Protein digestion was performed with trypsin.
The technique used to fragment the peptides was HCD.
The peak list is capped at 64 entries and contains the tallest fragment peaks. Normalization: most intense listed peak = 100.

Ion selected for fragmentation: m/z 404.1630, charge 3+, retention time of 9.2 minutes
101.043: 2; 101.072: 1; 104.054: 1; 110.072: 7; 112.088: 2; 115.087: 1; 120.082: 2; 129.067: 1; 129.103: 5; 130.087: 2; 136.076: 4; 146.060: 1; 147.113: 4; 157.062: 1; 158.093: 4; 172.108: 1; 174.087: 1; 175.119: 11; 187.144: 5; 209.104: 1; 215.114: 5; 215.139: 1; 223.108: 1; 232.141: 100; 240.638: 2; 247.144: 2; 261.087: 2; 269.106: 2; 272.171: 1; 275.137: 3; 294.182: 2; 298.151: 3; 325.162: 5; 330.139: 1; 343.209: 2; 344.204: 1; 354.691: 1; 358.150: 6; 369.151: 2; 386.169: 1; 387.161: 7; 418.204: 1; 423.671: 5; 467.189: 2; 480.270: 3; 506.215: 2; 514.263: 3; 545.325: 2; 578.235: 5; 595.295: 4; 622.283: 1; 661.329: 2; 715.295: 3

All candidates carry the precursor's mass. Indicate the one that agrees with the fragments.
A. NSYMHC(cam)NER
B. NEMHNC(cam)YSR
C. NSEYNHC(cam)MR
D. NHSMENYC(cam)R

A fits best. Matched b and y fragment ions: 6 for A, 1 for B, 1 for C and 1 for D.

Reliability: 98%
Fragment ions: 104.054 Imm-M; 110.072 Imm-H; 112.088 Imm-R-NH3; 136.076 Imm-Y; 158.093 y1-NH3; 174.087 a2; 175.119 y1; 358.150 y5^2; 418.204 y3; 423.671 y6^2; 578.235 y4; 715.295 y5